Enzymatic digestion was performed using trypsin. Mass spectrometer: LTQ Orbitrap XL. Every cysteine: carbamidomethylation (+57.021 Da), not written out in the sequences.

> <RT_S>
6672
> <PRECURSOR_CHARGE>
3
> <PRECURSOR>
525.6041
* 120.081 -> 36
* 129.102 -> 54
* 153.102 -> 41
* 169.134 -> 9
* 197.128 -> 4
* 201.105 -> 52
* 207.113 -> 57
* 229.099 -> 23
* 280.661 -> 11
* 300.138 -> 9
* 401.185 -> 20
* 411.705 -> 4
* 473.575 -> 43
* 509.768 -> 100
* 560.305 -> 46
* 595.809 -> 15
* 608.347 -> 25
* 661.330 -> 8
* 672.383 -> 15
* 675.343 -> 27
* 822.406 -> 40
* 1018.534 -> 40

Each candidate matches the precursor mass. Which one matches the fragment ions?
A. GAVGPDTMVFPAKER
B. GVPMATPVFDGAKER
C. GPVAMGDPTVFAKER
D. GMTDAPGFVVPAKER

Candidate B. The number of matched b and y ions is 0 for A, 9 for B, 1 for C and 0 for D.

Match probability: 0.90
Interpreted peaks:
120.081	imm. F
129.102	a2
169.134	int. VP-CO
197.128	int. VP
201.105	int. PM-CO
229.099	int. PM
280.661	y5(2+)
300.138	int. PMA
401.185	int. PMAT
411.705	y7(2+)
473.575	y13(3+)
509.768	y9(2+)
560.305	y5
595.809	y11(2+)
661.330	y12(2+)
675.343	y6
822.406	y7
1018.534	y9